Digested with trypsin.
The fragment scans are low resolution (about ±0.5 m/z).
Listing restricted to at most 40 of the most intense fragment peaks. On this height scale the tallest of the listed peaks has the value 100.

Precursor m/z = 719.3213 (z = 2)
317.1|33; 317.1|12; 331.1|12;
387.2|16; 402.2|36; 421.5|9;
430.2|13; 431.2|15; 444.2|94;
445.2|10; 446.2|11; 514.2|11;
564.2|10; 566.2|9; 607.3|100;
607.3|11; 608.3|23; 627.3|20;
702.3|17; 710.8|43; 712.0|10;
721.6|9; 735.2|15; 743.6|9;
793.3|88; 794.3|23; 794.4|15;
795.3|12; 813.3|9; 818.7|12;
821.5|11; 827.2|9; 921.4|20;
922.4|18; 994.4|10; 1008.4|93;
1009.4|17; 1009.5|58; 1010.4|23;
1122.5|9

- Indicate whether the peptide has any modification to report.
  Nope.

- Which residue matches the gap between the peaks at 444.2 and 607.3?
  For a gap of 163.1, the match is tyrosine (Y), with residue mass 163.1.

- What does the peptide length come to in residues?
  Length: 12 residues.

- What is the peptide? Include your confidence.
  SDNLSQWYGPDR (0.99)

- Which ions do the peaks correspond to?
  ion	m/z
b3+	317.1
y3+	387.2
a4+	402.2
b4+	430.2
y4+	444.2
y4+ M+1	445.2
y5+	607.3
b6-H2O+	627.3
y6+	793.3
y6+ M+1	794.3
b7-H2O+	813.3
y7+	921.4
b8+	994.4
y8+	1008.4
y8+ M+1	1009.4

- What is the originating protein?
  Light harvesting chlorophyll a /b binding protein of PSII (LHCPII, Q39725), residues 128 to 139; the same sequence is also encoded elsewhere (other genes: 3).

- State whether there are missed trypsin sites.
  The peptide contains none.

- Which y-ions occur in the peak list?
  y3, y4, y5, y6, y7 and y8.

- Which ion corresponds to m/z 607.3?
  m/z 607.3 is y5+: the last 5 residues (YGPDR), charge 1+.